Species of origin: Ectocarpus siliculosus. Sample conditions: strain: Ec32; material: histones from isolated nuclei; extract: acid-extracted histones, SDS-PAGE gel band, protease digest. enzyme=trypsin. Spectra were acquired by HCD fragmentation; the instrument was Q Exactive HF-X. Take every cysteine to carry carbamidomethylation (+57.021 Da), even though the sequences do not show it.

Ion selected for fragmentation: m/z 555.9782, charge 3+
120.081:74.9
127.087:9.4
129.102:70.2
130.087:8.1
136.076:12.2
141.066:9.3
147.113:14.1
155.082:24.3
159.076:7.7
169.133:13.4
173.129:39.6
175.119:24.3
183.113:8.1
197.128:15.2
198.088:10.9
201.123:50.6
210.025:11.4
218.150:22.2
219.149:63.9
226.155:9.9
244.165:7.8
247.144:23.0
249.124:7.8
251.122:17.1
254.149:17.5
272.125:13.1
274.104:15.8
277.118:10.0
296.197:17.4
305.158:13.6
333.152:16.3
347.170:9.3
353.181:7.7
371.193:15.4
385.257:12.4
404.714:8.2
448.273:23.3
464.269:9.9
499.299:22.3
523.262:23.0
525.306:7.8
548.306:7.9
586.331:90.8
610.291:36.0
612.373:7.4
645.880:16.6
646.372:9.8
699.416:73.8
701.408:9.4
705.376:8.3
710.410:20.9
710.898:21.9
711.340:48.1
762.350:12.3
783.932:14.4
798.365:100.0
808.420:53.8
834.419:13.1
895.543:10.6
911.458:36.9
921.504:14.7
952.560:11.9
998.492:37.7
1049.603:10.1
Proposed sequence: VFEAAVKIPYSKDAK
Conf.: 99%
Lower-ranked matches: none found
Modifications: none
Precursor mass error: -0.6 ppm
Share of listed intensity explained: 34%
From protein: Cytochrome f (petA, D1J7B1)
Protein's organism: Ectocarpus siliculosus
Neutral mass: 1664.913 Da
Order not fixed by the main ion series: A4-V6, P9-Y10, S11-D13
Fragment ions:
120.081:74.9 = immonium F
127.087:9.4 = none
129.102:70.2 = y1-18
130.087:8.1 = y1-17
136.076:12.2 = immonium Y
141.066:9.3 = none
147.113:14.1 = y1
155.082:24.3 = none
159.076:7.7 = none
169.133:13.4 = none
173.129:39.6 = none
175.119:24.3 = none
183.113:8.1 = none
197.128:15.2 = none
198.088:10.9 = none
201.123:50.6 = y2-17
210.025:11.4 = none
218.150:22.2 = y2
219.149:63.9 = a2
226.155:9.9 = none
244.165:7.8 = none
247.144:23.0 = b2
249.124:7.8 = none
251.122:17.1 = none
254.149:17.5 = none
272.125:13.1 = internal-EAA
274.104:15.8 = none
277.118:10.0 = none
296.197:17.4 = none
305.158:13.6 = none
333.152:16.3 = none
347.170:9.3 = none
353.181:7.7 = none
371.193:15.4 = internal-EAAV
385.257:12.4 = none
404.714:8.2 = y7^2+
448.273:23.3 = none
464.269:9.9 = none
499.299:22.3 = none
523.262:23.0 = none
525.306:7.8 = y9^2+
548.306:7.9 = y5
586.331:90.8 = none
610.291:36.0 = none
612.373:7.4 = none
645.880:16.6 = y12^2+
646.372:9.8 = none
699.416:73.8 = none
701.408:9.4 = none
705.376:8.3 = none
710.410:20.9 = none
710.898:21.9 = none
711.340:48.1 = none
762.350:12.3 = none
783.932:14.4 = y14^2+
798.365:100.0 = none
808.420:53.8 = y7
834.419:13.1 = none
895.543:10.6 = none
911.458:36.9 = none
921.504:14.7 = y8
952.560:11.9 = none
998.492:37.7 = none
1049.603:10.1 = y9
Likely interfering peptide: GTGPVISNPIR (2+, m/z 555.82): b2 159.076, y1 175.119, y3 385.257, y4 499.299, y5 586.331, y6 699.416, y8 895.543, y9 952.560